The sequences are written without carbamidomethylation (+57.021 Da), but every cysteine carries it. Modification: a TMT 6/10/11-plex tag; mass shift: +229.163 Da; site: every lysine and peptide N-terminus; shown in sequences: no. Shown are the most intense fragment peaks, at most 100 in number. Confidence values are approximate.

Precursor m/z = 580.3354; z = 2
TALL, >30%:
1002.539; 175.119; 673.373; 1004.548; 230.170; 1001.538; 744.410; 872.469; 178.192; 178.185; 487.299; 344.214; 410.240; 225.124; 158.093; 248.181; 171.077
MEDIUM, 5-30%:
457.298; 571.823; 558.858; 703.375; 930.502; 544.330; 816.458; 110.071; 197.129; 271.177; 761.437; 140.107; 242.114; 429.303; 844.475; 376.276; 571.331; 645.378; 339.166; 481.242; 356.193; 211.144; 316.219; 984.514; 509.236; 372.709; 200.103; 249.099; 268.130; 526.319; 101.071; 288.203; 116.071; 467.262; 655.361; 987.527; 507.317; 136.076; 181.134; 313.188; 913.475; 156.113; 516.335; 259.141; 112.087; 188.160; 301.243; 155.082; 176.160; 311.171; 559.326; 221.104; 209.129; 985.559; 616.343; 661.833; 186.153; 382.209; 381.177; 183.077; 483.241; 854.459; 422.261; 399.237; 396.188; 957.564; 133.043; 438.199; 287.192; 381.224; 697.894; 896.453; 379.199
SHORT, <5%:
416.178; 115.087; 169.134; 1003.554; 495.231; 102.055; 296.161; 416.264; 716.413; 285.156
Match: NLSEAQLR - very strong, 99%
Chemical formula: C46[13C]4H87N14[15N]O16 | Intensity explained: 46% | Backbone bonds with an ion: 7 of 7 | Observed mass: 1158.656 Da
Identified fragments:
101.071 imm. Q
102.055 imm. E
112.087 imm. R-NH3
158.093 y_1-NH3
175.119 y_1
230.170 whole tag
271.177 y_2-NH3
288.203 y_2
313.188 internal-AQL
316.219 a_1
344.214 b_1
399.237 y_3-NH3
416.178 internal-SEAQ
416.264 y_3
429.303 a_2
457.298 b_2
487.299 y_4
516.335 a_3
526.319 b_3-H2O
544.330 b_3
571.331 parent-H2O 2+
571.823 parent-NH3 2+
616.343 y_5
645.378 a_4
655.361 b_4-H2O
673.373 b_4
703.375 y_6
716.413 a_5
744.410 b_5
816.458 y_7
844.475 a_6
854.459 b_6-H2O
872.469 b_6
957.564 a_7
985.559 b_7

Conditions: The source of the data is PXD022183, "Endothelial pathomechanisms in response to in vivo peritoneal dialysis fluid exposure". Sampled organism(s): Homo sapiens. The proteins were cleaved with trypsin. MS/MS on Q Exactive, fragmentation by HCD.